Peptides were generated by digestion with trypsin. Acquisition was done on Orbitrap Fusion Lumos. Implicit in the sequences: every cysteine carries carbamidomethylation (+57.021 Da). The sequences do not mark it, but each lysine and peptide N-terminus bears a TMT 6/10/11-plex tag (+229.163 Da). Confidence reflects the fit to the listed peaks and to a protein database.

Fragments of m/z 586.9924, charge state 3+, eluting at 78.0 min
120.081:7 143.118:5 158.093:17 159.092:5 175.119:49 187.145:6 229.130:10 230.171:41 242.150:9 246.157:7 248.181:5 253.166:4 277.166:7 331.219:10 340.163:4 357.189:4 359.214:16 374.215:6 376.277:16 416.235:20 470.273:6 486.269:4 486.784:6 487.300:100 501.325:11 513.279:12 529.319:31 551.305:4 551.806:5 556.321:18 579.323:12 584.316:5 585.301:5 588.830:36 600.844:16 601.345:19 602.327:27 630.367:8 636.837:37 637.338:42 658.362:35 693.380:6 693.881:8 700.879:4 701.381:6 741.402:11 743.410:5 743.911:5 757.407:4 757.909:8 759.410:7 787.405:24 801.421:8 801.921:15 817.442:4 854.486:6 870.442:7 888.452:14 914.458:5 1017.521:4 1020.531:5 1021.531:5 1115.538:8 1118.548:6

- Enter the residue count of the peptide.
  13 residues.

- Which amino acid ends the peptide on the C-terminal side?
  R, that is, arginine.

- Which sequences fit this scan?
  EGLEETLRN(deam)LQAR
Est. probability: 99%

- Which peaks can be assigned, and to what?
  - 158.09: y1-17
- 175.12: y1
- 229.13: y2-17
- 230.17: cleaved tag
- 242.15: int(LQ)
- 246.16: y2
- 331.22: a1
- 357.19: y3-17
- 359.21: b1
- 374.22: y3
- 416.24: b2
- 470.27: y4-17
- 486.27: int(TLRN(deam))
- 486.78: y8^2
- 487.30: y4
- 501.33: a3
- 513.28: int(RN(deam)LQ)
- 529.32: b3
- 551.31: y9^2
- 551.81: y9^2 M+1
- 579.32: b8^2
- 585.30: y5-17
- 602.33: y5
- 630.37: a4
- 636.84: b9^2
- 637.34: b9^2 M+1
- 658.36: b4
- 693.38: b10^2
- 693.88: b10^2 M+1
- 700.88: y12^2
- 701.38: y12^2 M+1
- 741.40: y6-17
- 757.41: b11^2
- 759.41: a5
- 787.41: b5
- 854.49: y7-17
- 870.44: b6-18
- 888.45: b6

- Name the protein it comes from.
  Neurofilament light polypeptide (Nefl, P08551), residues 165 to 177.